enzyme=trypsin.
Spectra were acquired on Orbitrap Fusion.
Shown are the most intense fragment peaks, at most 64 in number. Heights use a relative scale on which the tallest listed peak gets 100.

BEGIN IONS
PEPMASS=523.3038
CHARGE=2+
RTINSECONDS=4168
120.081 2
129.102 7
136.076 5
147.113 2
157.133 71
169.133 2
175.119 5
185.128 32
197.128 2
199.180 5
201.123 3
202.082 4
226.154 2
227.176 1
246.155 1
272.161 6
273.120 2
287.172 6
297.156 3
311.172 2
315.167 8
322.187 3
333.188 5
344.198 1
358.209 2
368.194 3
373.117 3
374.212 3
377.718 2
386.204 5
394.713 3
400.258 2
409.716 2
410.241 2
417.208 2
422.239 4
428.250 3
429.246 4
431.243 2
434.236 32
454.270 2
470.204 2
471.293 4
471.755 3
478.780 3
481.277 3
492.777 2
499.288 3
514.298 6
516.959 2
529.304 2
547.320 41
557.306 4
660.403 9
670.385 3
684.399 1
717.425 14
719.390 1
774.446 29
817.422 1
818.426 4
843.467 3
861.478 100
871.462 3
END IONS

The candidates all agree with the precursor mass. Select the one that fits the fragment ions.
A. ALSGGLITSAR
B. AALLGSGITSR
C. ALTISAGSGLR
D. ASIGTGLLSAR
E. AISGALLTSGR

It is A, ALSGGLITSAR.

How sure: confident
Fragment ions:
| m/z | ion |
|---|---|
| 861.478 | y9 |
| 157.133 | a2 |
| 547.320 | y5 |
| 185.128 | b2 |
| 434.236 | y4 |
| 774.446 | y8 |
| 717.425 | y7 |
| 660.403 | y6 |
| 315.167 | internal-LSGG |
| 272.161 | b3 |
| 514.298 | prec-18^2 |
| 333.188 | y3 |
| 199.180 | internal-LI-28 |
| 175.119 | y1 |
| 386.204 | b5 |
| 422.239 | y9-18^2 |
| 202.082 | internal-SGG |
| 471.293 | a6 |
| 843.467 | y9-18 |
| 499.288 | b6 |
| 368.194 | b5-18 |
| 201.123 | internal-LS |
| 481.277 | b6-18 |
| 478.780 | y10-18^2 |
| 311.172 | b4-18 |
| 358.209 | a5 |
| 417.208 | y4-17 |
| 431.243 | y9^2 |
| 529.304 | y5-18 |
| 246.155 | y2 |
| 227.176 | internal-LI |